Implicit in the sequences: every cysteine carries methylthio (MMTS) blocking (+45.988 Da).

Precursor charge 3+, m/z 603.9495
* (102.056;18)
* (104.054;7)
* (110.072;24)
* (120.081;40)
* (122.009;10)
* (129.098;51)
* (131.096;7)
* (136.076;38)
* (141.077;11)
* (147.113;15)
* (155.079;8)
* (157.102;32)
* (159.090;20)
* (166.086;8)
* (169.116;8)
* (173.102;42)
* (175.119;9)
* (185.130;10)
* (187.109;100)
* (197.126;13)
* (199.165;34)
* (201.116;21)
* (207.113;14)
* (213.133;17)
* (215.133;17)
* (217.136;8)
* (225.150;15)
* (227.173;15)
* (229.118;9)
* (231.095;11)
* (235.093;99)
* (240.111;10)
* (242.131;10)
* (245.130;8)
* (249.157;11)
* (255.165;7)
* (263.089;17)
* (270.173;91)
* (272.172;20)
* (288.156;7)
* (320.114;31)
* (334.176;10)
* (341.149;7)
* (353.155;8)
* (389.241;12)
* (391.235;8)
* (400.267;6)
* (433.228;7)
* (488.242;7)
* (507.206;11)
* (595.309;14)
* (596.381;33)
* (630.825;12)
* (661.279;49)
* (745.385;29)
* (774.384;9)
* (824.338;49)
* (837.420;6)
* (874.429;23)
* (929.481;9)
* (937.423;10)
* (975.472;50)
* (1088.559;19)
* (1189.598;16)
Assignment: CLGTEATLTECPVKPR 0.99
Modified residues: only the fixed ones; Elemental formula: C74H128N20O24S4; Intensity explained: 29%; Bond coverage: 11 of 15; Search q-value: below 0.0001; Protein: Soluble scavenger receptor cysteine-rich domain-containing protein SSC5D (LOC426820, A0A8V0XE16); Measured neutral mass: 1808.827 Da; Residues whose order the peaks leave open: C1-L2, T4-E5, C11-V13
Fragment annotation:
mz,ion
102.056,Imm-E
122.009,a1
175.119,y1
235.093,a2
263.089,b2
272.172,y2
320.114,b3
400.267,y3
488.242,y8^2
595.309,y10^2
630.825,y11^2
745.385,y6
774.384,y14^2
874.429,y7
975.472,y8
1088.559,y9
1189.598,y10

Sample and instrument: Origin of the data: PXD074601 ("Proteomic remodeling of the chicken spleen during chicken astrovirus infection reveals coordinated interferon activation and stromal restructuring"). The sample was obtained from Gallus gallus. Spleen homogenized in SDS buffer, FASP digestion with trypsin/LysC after TCEP reduction and MMTS alkylation; nanoAcquity UPLC RP-18 160 min gradient, Q Exactive, data-dependent top-12 MS/MS, label-free quantification. Sample conditions: strain: specific-pathogen-free White Leghorn; material: spleen; time: 4 days post-infection. Protease used: trypsin. Spectra were acquired on Q Exactive.